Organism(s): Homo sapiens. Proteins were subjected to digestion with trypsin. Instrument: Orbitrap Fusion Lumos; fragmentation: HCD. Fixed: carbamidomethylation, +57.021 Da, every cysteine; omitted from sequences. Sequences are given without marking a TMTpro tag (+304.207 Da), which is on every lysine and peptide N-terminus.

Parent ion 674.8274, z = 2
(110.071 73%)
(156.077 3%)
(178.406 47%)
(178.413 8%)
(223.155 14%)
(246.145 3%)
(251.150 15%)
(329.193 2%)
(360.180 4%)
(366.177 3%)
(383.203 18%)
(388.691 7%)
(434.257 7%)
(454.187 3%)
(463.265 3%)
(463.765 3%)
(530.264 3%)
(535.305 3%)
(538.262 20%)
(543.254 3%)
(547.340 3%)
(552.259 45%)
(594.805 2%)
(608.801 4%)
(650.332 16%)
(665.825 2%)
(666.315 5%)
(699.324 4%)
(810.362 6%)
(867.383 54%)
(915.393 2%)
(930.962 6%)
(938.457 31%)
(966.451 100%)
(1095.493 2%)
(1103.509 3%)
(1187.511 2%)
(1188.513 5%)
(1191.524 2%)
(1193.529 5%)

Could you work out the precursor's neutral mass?
First m/z − 1.00728, then × 2: 1347.640 Da.

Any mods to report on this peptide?
No, none to report.

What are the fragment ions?
y2 +IN 246.145 | y3 +H 383.203 | y6 +CGV 699.324 | y8 +TD 915.393 | b1 +E 434.257 | b2 +T 535.305 | b3 +D 650.332 | b4 +C 810.362 | b5 +G 867.383 | b6 +V 966.451 | b7 +H 1103.509 | b7²⁺ 552.259 | b8²⁺ +I 608.801 | y3-NH3 366.177 | b7-H2O²⁺ 543.254 | a6 938.457 | prec-H2O²⁺ 665.825 | prec-NH3²⁺ 666.315 | int HI-CO 223.155 | int HI 251.150 | int CGVH 454.187 | imm. H 110.071

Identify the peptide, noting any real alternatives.
ETDCGVHIN, probability 99%

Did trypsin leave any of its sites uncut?
Zero missed sites.